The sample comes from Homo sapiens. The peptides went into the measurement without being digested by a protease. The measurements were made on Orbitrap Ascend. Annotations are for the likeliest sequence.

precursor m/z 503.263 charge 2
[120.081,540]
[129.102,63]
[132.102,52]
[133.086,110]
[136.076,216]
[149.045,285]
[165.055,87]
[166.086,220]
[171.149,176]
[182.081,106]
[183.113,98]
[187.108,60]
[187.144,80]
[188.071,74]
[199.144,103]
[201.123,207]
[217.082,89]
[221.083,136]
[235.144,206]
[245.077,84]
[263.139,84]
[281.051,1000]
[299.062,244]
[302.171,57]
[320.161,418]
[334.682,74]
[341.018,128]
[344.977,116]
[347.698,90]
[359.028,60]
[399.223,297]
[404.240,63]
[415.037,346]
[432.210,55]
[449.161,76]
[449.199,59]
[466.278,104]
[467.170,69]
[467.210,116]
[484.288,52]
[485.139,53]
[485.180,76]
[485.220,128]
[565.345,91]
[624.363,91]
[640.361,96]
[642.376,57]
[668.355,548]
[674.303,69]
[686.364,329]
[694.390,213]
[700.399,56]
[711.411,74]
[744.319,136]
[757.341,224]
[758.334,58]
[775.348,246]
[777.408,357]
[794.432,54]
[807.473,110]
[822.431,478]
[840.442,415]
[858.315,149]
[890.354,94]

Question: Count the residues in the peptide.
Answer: Its length is 9 residues.

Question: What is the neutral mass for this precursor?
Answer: First m/z − 1.00728, then × 2: 1004.511 Da.

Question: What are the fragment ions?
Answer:
  120.081 imm(F)
  166.086 y1
  201.123 a2
  320.161 y3
  334.682 b6-H2O²⁺
  466.278 b4-H2O
  484.288 b4
  565.345 b5-H2O
  668.355 b6-H2O
  686.364 b6
  777.408 y7
  822.431 b8-H2O
  840.442 b8

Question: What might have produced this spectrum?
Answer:
#1 EVVRVCPGF: 99%